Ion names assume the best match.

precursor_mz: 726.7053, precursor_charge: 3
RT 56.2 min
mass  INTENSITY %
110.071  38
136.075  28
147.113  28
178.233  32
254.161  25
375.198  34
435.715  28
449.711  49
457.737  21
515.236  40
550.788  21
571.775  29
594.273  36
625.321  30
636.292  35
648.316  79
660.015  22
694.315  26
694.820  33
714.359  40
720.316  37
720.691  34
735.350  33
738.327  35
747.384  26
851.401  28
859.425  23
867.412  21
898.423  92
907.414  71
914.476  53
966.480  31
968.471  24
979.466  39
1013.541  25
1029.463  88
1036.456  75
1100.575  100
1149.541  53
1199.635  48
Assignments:
147.113	y1 +K
714.359	y6
914.476	y8 +TV
457.737	y8(2+)
1013.541	y9 +V
1100.575	y10 +S
550.788	y10(2+)
1199.635	y11 +V
738.327	b8
851.401	b9 +I
979.466	b10 +Q
720.316	b8-H2O
720.691	prec-H2O(3+)
110.071	imm. H
Candidate: EAHGGQGTIQVSVTVHDFPAK, probability 90%
PTMs: none | Mass error: +3.5 ppm | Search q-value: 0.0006 | From protein: Complement C3 (C3, Q2UVX4) | Position in protein: 45-65 | Species: Bos taurus | Termini: one end was not made by the enzyme | Residues whose order the peaks leave open: E1-T8, T14-V15, H16-A20

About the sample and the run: Proteins were proteolysed with trypsin. These are HCD spectra acquired on Orbitrap Fusion Lumos.